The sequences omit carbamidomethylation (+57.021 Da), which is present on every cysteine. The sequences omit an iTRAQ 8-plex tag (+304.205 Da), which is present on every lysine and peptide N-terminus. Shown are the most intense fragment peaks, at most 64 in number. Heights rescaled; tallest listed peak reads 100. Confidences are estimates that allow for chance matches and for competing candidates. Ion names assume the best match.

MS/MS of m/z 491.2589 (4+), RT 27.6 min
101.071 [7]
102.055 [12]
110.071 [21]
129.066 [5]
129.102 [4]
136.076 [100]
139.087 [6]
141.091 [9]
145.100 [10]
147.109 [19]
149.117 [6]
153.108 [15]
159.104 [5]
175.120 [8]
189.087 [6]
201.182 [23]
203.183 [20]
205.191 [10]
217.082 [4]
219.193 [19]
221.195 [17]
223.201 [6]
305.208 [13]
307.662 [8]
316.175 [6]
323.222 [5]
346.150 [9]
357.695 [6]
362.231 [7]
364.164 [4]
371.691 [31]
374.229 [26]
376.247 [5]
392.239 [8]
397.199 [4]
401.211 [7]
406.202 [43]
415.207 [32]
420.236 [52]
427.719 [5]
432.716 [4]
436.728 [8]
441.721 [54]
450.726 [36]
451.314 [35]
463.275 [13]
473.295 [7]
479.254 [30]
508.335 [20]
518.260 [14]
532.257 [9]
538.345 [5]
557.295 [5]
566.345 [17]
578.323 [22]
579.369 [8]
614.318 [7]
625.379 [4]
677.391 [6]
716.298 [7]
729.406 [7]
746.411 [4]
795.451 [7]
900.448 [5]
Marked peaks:
451.314  y1 +K
566.345  y2 +D
729.406  y3 +Y
420.236  b1 +D
557.295  b2 +H
614.318  b3 +G
307.662  b3 2+
371.691  b4 2+ +Q
415.207  b5 2+ +S
900.448  b6 +A
450.726  b6 2+
532.257  b7 2+ +Y
406.202  b5-H2O 2+
441.721  b6-H2O 2+
392.239  a1
101.071  immonium Q
110.071  immonium H
136.076  immonium Y
First choice: DHGQSAYAVYDK
Confidence: 99%
Monoisotopic mass: 1961.0104 Da
Intensity explained: 51%
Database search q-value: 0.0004

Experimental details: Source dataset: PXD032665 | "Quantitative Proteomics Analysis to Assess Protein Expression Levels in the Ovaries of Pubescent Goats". Organism: Capra hircus. Sample conditions: strain: Anhui white goat; material: ovary; itraq mix: prepubertal and pubertal ovaries. Digestion: trypsin. What were the spectra measured on? Q Exactive HF.